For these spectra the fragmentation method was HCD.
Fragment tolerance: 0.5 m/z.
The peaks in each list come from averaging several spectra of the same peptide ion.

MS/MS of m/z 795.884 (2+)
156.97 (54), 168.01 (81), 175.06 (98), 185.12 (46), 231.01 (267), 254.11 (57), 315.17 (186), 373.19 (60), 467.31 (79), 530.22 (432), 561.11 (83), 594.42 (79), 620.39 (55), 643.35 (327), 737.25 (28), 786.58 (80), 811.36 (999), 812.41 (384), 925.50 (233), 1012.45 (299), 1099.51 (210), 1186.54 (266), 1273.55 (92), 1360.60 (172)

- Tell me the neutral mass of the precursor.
  Neutral mass: 1589.753 Da; formula: (m/z − 1.00728) × 2.

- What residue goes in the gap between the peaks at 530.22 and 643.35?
  The residue mass of leucine or isoleucine (L/I) is 113.08, which matches the gap of 113.13.

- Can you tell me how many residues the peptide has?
  Its length is 17 residues.

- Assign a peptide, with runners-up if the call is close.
  TESSSSSNPAIASGPAK (99%)

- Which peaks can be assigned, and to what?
  m/z 231.01: b2
m/z 315.17: y3
m/z 530.22: y6
m/z 561.11: b6-H2O
m/z 643.35: y7
m/z 786.58: parent-H2O 2+
m/z 811.36: y9
m/z 812.41: y9 13C
m/z 925.50: y10
m/z 1012.45: y11
m/z 1099.51: y12
m/z 1186.54: y13
m/z 1273.55: y14
m/z 1360.60: y15